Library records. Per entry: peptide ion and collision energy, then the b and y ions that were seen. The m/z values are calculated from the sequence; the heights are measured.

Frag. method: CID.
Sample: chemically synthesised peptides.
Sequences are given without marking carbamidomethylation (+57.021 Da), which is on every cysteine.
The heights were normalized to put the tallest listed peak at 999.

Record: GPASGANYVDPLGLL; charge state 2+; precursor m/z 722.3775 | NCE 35
226.12 18 b3
245.19 35 y2
302.21 53 y3
313.15 18 b4
441.21 53 b6
512.34 403 y5
555.25 105 b7
627.37 999 y6
817.38 789 b9
889.50 193 y8
932.41 421 b10
1003.55 105 y9
1131.60 35 y11
1142.55 228 b12
1199.57 736 b13
1218.64 88 y12
1312.65 70 b14

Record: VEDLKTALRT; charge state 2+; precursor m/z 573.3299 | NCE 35
229.12 110 b2
276.17 40 y2
344.15 519 b3
345.22 100 y6^2
389.25 90 y3
401.76 210 y7^2
435.75 10 b8^2
457.23 150 b4
459.27 629 y8^2
460.29 290 y4
513.80 739 b9^2
523.80 330 y9^2
561.34 999 y5
585.32 30 b5
686.37 110 b6
689.43 509 y6
757.41 40 b7
802.51 290 y7
870.49 30 b8
917.54 250 y8
1026.59 10 b9
1046.58 10 y9

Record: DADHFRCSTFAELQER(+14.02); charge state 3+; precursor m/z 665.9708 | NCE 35
189.13 30 y1
223.62 10 y3^2
280.16 20 y4^2
302.10 20 b3
318.18 120 y2
344.68 20 y5^2
371.67 60 b6^2
380.20 40 y6^2
439.16 100 b4
446.24 380 y3
451.68 80 b7^2
453.74 70 y7^2
495.20 180 b8^2
504.26 90 y8^2
545.72 490 b9^2
547.78 70 y9^2
559.32 709 y4
586.23 110 b5
619.26 629 b10^2
627.79 490 y10^2
654.77 859 b11^2
688.36 769 y5
705.84 380 y11^2
719.30 919 b12^2
742.33 70 b6
759.40 999 y6
775.84 300 b13^2
779.38 749 y12^2
839.87 90 b14^2
847.91 200 y13^2
902.36 30 b7
904.39 150 b15^2
905.42 330 y14^2
906.47 529 y7
940.94 20 y15^2
989.39 50 b8
1007.52 120 y8
1090.44 80 b9
1094.55 30 y9
1237.51 60 b10
1254.58 20 y10
1308.54 30 b11
1437.59 20 b12

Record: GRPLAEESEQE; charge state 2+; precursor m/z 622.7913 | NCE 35
214.13 90 b2
276.12 110 y2
405.16 20 y3
420.71 30 b8^2
424.27 90 b4
485.24 210 b9^2
492.19 110 y4
495.30 220 b5
549.26 999 b10^2
594.28 40 y10^2
750.28 120 y6
753.39 290 b7
821.32 50 y7
840.42 150 b8
969.46 370 b9
1031.45 190 y9
1097.52 110 b10

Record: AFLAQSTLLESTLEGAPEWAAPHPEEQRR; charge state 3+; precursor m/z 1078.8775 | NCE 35
332.20 40 b3
403.23 30 b4
407.71 90 y6^2
459.28 30 y3
476.24 30 y7^2
524.77 270 y8^2
531.29 40 b5
560.29 150 y9^2
588.32 30 y4
595.80 40 y10^2
618.32 40 b6
688.84 80 y11^2
717.36 10 y5
719.37 40 b7
801.89 699 y13^2
814.42 140 y6
832.46 50 b8
837.41 130 y14^2
865.92 519 y15^2
930.44 320 y16^2
945.54 60 b9
951.48 50 y7
986.98 130 y17^2
1037.51 230 y18^2
1048.53 50 y8
1119.57 30 y9
1145.55 709 y20^2
1161.61 20 b11
1190.60 20 y10
1202.09 999 y21^2
1211.11 20 b23^2
1258.63 460 y22^2
1259.63 330 b24^2
1262.66 30 b12
1309.15 509 y23^2
1324.16 20 b25^2
1352.67 939 y24^2
1375.75 50 b13
1376.68 30 y11
1388.68 30 b26^2
1416.70 490 y25^2
1452.71 589 b27^2
1504.79 50 b14
1505.72 50 y12
1530.76 30 b28^2
1561.81 20 b15
1632.85 40 b16

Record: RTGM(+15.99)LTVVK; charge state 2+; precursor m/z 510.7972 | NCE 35
147.11 80 y1
246.18 280 y2
315.18 20 b3
338.68 90 b6^2
345.25 60 y3
388.21 50 b7^2
437.74 120 b8^2
446.30 50 y4
462.21 40 b4
559.38 20 y5
575.30 60 b5
676.34 160 b6
763.44 10 y7
775.41 999 b7
864.49 50 y8
874.48 969 b8

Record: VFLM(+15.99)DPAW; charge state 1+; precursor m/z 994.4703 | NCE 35
360.23 40 b3
373.19 140 y3
488.21 110 y4
507.26 70 b4
622.29 519 b5
635.25 150 y5
719.34 40 b6
748.33 220 y6
790.38 999 b7
895.40 10 y7

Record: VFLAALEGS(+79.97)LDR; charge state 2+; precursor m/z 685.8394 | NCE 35
247.14 30 b2
290.15 20 y2
360.23 60 b3
378.65 20 y6^2
403.23 40 y3
431.27 30 b4
435.19 50 y7^2
502.30 110 b5
506.23 70 y9^2
562.77 100 y10^2
570.23 60 y4
615.39 110 b6
627.25 220 y5
636.31 999 y11^2
744.43 80 b7
756.29 40 y6
801.45 30 b8
869.38 70 y7
940.41 80 y8
968.45 10 b9
1011.45 50 y9
1081.53 10 b10
1124.53 30 y10
1196.56 30 b11

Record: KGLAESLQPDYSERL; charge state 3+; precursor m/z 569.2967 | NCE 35
334.17 10 y5^2
350.21 40 b7^2
370.24 10 b4
414.23 190 b8^2
417.25 10 y3
440.21 999 y7^2
499.29 30 b5
504.28 140 y4
520.27 40 b10^2
560.79 20 y9^2
586.32 50 b6
601.81 70 b11^2
604.30 10 y10^2
645.32 20 b12^2
667.34 60 y5
668.82 30 y11^2
699.40 120 b7
782.37 20 y6
787.89 40 b14^2
789.39 20 y14^2
827.46 350 b8
879.42 340 y7

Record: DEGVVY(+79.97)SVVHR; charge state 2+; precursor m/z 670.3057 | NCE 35
245.08 180 b2
302.10 380 b3
312.18 180 y2
401.17 250 b4
411.25 200 y3
420.69 40 y6^2
470.23 250 y7^2
500.24 80 b5
510.31 110 y4
519.76 180 y8^2
548.27 799 y9^2
597.35 300 y5
612.79 260 y10^2
743.26 60 b6
830.30 20 b7
840.38 759 y6
929.37 30 b8
939.44 999 y7
1028.43 50 b9
1038.51 30 y8
1095.53 70 y9
1165.49 90 b10

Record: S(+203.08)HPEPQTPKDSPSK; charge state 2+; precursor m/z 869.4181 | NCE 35
331.20 30 y3
418.23 230 y4
428.18 30 b2
533.26 20 y5
542.79 170 y10^2
654.27 100 b4
655.83 999 y12^2
704.32 50 b11^2
724.36 20 y13^2
751.33 20 b5
752.85 10 b12^2
758.40 340 y7
859.45 60 y8
980.43 30 b7
1084.56 450 y10
1205.58 10 b9
1310.66 879 y12
1320.61 200 b10
1407.64 20 b11

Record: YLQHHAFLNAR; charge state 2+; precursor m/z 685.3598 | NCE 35
277.15 40 b2
346.20 60 y6^2
360.20 50 y3
405.21 60 b3
414.73 100 y7^2
473.28 140 y4
483.26 280 y8^2
542.27 160 b4
547.29 90 y9^2
562.79 10 b9^2
598.30 60 b10^2
603.83 140 y10^2
620.35 380 y5
679.33 70 b5
691.39 400 y6
750.37 779 b6
828.45 999 y7
897.44 100 b7
965.51 529 y8
1010.52 70 b8
1093.56 100 y9
1124.56 40 b9
1195.60 50 b10